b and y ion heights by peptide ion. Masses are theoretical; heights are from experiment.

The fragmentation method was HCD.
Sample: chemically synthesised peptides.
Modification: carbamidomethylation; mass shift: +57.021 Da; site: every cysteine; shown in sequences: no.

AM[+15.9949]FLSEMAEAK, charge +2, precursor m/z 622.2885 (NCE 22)
147.113=40 (y1)
218.150=74 (y2)
219.080=410 (b2)
347.193=46 (y3)
366.148=325 (b3)
418.230=66 (y4)
479.232=148 (b4)
549.270=55 (y5)
566.264=11 (b5)
586.770=88 (y10++)
678.313=85 (y6)
695.307=13 (b6)
765.345=562 (y7)
878.429=315 (y8)
897.384=17 (b8)
1025.497=1000 (y9)
1097.464=15 (b10)

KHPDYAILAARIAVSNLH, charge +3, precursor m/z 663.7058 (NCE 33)
156.077=1000 (y1)
266.161=179 (b2)
269.161=105 (y2)
383.204=16 (y3)
470.236=47 (y4)
569.304=18 (y5)
582.846=6 (y11++)
639.388=6 (y12++)
640.341=10 (y6)
674.907=8 (y13++)
712.341=6 (b6)
753.425=9 (y7)
756.438=26 (y14++)
813.952=7 (y15++)
825.425=7 (b7)
862.478=87 (y16++)
909.526=14 (y8)
917.520=7 (b17++)
980.564=15 (y9)
1051.601=25 (y10)
1164.685=31 (y11)
1277.769=8 (y12)

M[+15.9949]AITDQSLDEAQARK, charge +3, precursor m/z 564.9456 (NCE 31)
147.113=246 (y1)
219.080=281 (b2)
332.164=291 (b3)
351.698=114 (y6++)
374.251=66 (y3)
409.212=50 (y7++)
502.310=126 (y4)
509.270=44 (y9++)
573.347=79 (y5)
630.813=301 (y11++)
676.297=69 (b6)
681.336=1000 (y12++)
702.389=200 (y6)
737.878=684 (y13++)
773.397=170 (y14++)
817.416=384 (y7)
930.500=144 (y8)
1017.532=105 (y9)

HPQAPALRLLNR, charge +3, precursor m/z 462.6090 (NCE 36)
175.119=190 (y1)
182.092=6 (b3++)
235.119=179 (b2)
289.162=25 (y2)
392.761=6 (y6++)
402.246=47 (y3)
428.280=8 (y7++)
434.215=27 (b4)
476.806=213 (y8++)
512.325=390 (y9++)
515.330=88 (y4)
576.354=412 (y10++)
602.305=35 (b6)
606.354=9 (b11++)
624.880=1000 (y11++)
952.605=24 (y8)
1023.642=16 (y9)

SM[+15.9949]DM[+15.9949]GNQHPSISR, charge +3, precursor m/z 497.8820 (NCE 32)
175.119=44 (y1)
235.075=117 (b2)
262.151=50 (y2)
280.164=163 (y5++)
348.693=41 (y6++)
350.102=62 (b3)
375.235=37 (y3)
412.722=12 (y7++)
462.267=100 (y4)
467.163=7 (b8++)
469.744=31 (y8++)
497.137=12 (b4)
498.254=262 (y9++)
554.159=3 (b5)
559.320=1000 (y5)
571.772=155 (y10++)
629.286=381 (y11++)
696.379=140 (y6)
702.803=9 (y12++)
796.260=17 (b7)
824.437=28 (y7)
938.480=10 (y8)
995.502=40 (y9)

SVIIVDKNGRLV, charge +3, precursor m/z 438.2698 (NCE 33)
118.086=52 (y1)
187.108=464 (b2)
300.192=41 (b3)
343.719=228 (y6++)
401.233=297 (y7++)
444.293=188 (y4)
450.767=513 (y8++)
507.309=386 (y9++)
558.336=577 (y5)
563.851=214 (y10++)
686.431=561 (y6)
801.458=1000 (y7)
900.526=970 (y8)
1013.610=85 (y9)

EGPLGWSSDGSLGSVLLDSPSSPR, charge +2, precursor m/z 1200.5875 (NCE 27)
175.119=29 (y1)
187.071=15 (b2)
272.172=281 (y2)
284.124=88 (b3)
359.204=132 (y3)
397.208=59 (b4)
446.236=42 (y4)
454.230=146 (b5)
543.289=669 (y5)
630.321=1000 (y6)
640.309=389 (b6)
727.341=154 (b7)
745.348=621 (y7)
814.373=38 (b8)
837.421=8 (y17++)
858.432=505 (y8)
880.937=12 (y18++)
929.400=118 (b9)
971.516=552 (y9)
973.976=63 (y19++)
986.421=27 (b10)
1002.487=82 (y20++)
1070.584=157 (y10)
1073.453=57 (b11)
1107.556=234 (y22++)
1136.066=40 (y23++)
1157.616=156 (y11)
1186.537=81 (b12)
1214.638=538 (y12)
1243.559=38 (b13)
1327.722=164 (y13)
1330.591=30 (b14)
1414.754=69 (y14)
1429.659=41 (b15)
1471.775=223 (y15)
1542.743=60 (b16)
1586.802=107 (y16)
1655.828=56 (b17)
1673.834=184 (y17)
1760.866=348 (y18)
1770.854=46 (b18)
1857.886=24 (b19)
1946.945=61 (y19)

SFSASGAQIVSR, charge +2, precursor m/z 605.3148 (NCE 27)
175.119=43 (y1)
235.108=526 (b2)
262.151=160 (y2)
322.140=229 (b3)
361.219=166 (y3)
393.177=45 (b4)
409.230=99 (y8++)
444.749=27 (y9++)
474.303=138 (y4)
480.209=45 (b5)
488.265=95 (y10++)
537.230=9 (b6)
561.799=31 (y11++)
602.362=203 (y5)
608.267=16 (b7)
673.399=161 (y6)
730.421=641 (y7)
736.326=24 (b8)
817.453=1000 (y8)
849.410=20 (b9)
888.490=382 (y9)
948.479=11 (b10)
975.522=953 (y10)

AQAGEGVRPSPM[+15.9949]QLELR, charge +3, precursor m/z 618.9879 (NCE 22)
200.103=333 (b2)
271.140=97 (b3)
288.203=14 (y2)
328.162=10 (b4)
385.201=8 (b8++)
417.246=3 (y3)
451.742=19 (y7++)
457.204=22 (b5)
477.244=2 (b10++)
514.226=2 (b6)
530.330=3 (y4)
543.784=14 (y9++)
599.288=6 (b12++)
621.835=42 (y10++)
658.388=4 (y5)
663.317=4 (b13++)
671.369=20 (y11++)
699.880=150 (y12++)
719.859=3 (b14++)
764.401=54 (y13++)
769.395=6 (b8)
792.912=349 (y14++)
805.424=1 (y6)
828.430=1000 (y15++)
892.460=2 (y16++)
902.476=3 (y7)
953.480=4 (b10)
1086.561=4 (y9)

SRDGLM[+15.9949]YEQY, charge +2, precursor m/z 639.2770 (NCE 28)
182.081=328 (y1)
244.140=47 (b2)
310.140=244 (y2)
338.658=125 (b6++)
359.167=20 (b3)
416.189=25 (b4)
420.189=160 (b7++)
439.182=28 (y3)
484.711=264 (b8++)
529.273=228 (b5)
548.740=93 (b9++)
602.246=35 (y4)
676.308=984 (b6)
839.372=591 (b7)
968.414=1000 (b8)
1096.473=348 (b9)